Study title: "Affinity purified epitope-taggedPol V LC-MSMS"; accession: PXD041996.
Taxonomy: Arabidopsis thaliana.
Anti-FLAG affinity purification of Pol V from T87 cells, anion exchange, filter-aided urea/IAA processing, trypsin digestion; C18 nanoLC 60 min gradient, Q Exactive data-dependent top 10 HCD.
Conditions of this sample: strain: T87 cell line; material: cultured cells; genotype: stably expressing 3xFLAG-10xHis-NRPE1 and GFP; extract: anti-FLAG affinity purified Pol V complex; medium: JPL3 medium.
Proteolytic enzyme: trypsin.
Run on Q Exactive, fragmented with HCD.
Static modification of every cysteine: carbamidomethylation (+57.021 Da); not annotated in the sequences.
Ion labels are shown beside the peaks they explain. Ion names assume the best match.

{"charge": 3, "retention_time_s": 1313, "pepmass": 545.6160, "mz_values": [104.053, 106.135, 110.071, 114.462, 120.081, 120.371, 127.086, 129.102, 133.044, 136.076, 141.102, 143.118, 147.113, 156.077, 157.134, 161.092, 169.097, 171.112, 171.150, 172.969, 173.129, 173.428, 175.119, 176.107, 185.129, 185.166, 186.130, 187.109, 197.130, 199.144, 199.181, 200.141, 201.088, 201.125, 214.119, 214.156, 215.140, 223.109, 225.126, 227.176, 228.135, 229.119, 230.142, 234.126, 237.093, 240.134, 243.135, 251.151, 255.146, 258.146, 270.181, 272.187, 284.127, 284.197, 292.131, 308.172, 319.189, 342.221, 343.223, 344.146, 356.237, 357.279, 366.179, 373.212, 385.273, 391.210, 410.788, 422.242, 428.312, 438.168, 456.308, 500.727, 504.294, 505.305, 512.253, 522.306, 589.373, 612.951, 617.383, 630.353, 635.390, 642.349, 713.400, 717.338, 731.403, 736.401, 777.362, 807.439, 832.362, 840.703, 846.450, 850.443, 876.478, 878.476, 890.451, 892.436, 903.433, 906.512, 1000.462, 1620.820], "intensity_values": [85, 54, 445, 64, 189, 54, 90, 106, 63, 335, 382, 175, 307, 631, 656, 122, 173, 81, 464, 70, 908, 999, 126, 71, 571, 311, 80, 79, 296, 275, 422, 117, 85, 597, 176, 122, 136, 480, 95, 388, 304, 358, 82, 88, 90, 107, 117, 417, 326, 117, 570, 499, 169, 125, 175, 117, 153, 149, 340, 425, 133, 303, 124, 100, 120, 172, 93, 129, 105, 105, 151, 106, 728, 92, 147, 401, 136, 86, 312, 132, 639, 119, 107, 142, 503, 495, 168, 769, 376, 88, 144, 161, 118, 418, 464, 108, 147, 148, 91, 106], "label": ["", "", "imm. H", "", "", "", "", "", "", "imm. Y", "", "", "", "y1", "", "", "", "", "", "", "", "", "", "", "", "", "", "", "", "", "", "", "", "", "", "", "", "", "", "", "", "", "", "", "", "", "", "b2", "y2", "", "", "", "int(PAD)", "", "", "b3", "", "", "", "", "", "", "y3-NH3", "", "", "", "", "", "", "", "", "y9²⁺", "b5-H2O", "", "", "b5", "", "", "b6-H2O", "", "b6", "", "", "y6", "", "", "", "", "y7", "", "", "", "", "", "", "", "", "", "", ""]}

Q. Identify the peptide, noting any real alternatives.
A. IHGLTIPADGNYQVH, firm, 99%

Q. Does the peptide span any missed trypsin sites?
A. Count: 0.

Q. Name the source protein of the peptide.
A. Aldehyde dehydrogenase family 2 member B4, mitochondrial (ALDH2B4, Q9SU63), residues 176 to 190 (other genes whose proteins hold it: 3).

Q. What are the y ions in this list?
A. y1, y2, y6, y7 and y9.

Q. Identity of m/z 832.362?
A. The peak at m/z 832.362 belongs to y7, i.e. the last 7 residues (DGNYQVH), charge 1+.